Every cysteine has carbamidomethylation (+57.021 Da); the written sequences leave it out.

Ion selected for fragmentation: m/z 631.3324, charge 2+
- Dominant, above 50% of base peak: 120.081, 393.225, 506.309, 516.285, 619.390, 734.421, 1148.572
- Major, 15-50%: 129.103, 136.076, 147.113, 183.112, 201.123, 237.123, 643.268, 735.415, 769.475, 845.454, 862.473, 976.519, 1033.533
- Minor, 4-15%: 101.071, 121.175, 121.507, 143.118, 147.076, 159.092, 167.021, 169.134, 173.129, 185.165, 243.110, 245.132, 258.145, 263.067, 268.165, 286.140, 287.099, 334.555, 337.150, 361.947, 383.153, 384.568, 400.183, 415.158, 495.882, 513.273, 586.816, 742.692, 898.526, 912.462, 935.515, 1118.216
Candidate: LDGNQDLIRFA [very strong, 99%]
Mods: none; Elemental formula: C55H88N16O18; Theoretical neutral mass: 1260.6463 Da; Mass error: +3.2 ppm; Share of listed intensity explained: 62%; Protein's organism: Homo sapiens; Measured neutral mass: 1260.650 Da; Residues whose order the peaks leave open: F10-A11
Fragment assignments: 101.071 [Q immonium], 120.081 [F immonium], 201.123 [a2], 237.123 [y2], 243.110 [int(NQ)], 258.145 [a3], 286.140 [b3], 287.099 [int(DGN)], 383.153 [b4-NH3], 393.225 [y3], 400.183 [b4], 415.158 [int(DGNQ)], 506.309 [y4], 513.273 [b9++], 619.390 [y5], 643.268 [b6], 734.421 [y6], 845.454 [y7-NH3], 862.473 [y7], 976.519 [y8], 1033.533 [y9], 1148.572 [y10]

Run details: The sample was taken from Homo sapiens. The sample: material: colorectal tissue, microdissected cells (FFPE); clinical group: cancer. Tandem mass spectra were obtained by HCD.